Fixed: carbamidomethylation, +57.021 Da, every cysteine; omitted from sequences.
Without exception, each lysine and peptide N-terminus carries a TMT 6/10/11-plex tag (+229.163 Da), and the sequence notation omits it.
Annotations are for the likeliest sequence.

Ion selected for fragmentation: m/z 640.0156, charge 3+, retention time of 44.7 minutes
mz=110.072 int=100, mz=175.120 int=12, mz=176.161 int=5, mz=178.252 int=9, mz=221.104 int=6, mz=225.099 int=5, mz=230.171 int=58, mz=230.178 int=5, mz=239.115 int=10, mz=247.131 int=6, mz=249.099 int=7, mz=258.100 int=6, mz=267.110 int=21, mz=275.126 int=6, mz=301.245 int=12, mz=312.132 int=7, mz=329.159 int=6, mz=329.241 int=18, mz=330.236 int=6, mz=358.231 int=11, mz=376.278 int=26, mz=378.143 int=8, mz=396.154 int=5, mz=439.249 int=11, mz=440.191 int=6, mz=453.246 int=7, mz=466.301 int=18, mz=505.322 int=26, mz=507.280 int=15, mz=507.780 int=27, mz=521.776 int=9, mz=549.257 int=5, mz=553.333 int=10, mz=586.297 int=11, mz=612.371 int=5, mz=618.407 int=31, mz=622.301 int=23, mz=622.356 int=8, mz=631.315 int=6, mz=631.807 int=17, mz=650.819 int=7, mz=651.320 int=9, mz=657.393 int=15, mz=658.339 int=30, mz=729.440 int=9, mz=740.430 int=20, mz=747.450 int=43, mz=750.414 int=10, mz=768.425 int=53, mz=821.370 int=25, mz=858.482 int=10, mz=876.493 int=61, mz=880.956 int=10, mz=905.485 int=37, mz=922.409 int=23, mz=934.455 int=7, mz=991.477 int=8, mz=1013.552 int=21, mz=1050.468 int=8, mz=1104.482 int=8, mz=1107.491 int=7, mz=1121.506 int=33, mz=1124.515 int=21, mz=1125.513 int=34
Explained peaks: y1 +K (376.28), y2 +E (505.32), y3 +L (618.41), y4 +E (747.45), y5 +E (876.49), y6 +H (1013.55), y6²⁺ (507.28), b1 +V (329.24), b2 +H (466.30), b3 +S (553.33), b5 +SQ (768.43), b6 +H (905.49), b6²⁺ (453.25), b7²⁺ +H (521.78), b8²⁺ +E (586.30), b9²⁺ +E (650.82), y4-H2O (729.44), y5-H2O (858.48), b4-H2O (622.36), b5-H2O (750.41), a1 (301.25), a5 (740.43), int. HS (225.10), int. HE-CO (239.12), int. HH-CO (247.13), int. HE-H2O (249.10), int. HE (267.11), int. HH (275.13), int. HSS (312.13), int. HEE-H2O (378.14), int. HEE (396.15), int. HSSQ (440.19), H immonium (110.07), cleaved tag (230.17), b9²⁺+i (651.32)
Possible peptides: {"VHSSQHHEELEK": "99%"}
PTMs: only the fixed ones; Formula: C77[13C]8H134N22[15N]2O26; Calculated mass: 1917.0110 Da; Share of listed intensity explained: 65%; Bonds covered: 10 of 11; Protein match: t-SNARE coiled-coil homology domain-containing protein (Dhaf_2019, B8FRE1); Residues: 61-72; Stretches of unproven order: S4-Q5

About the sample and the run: Species of origin: Desulfitobacterium hafniense DCB-2. Desulfitobacterium hafniense strain DCB-2 was grown in six conditions (pyruvate fermentation and five respiratory combinations of electron donors: pyruvate, lactate, H2; and acceptors: fumarate, the organohalide 3-chloro-4-hydroxyphenylacetate) to identify proteins linked to each energy metabolism. Triplicate cultures (18 samples) were split over two TMT10plex sets with a pooled bridge channel, each set fractionated into 12 OFF-Gel fractions. Conditions of this sample: strain: DCB-2; material: cells; extract: OFF-Gel peptide fraction; fraction: 07. Proteolytic enzyme: trypsin. Instrument: Orbitrap Fusion Lumos (fragmentation by HCD).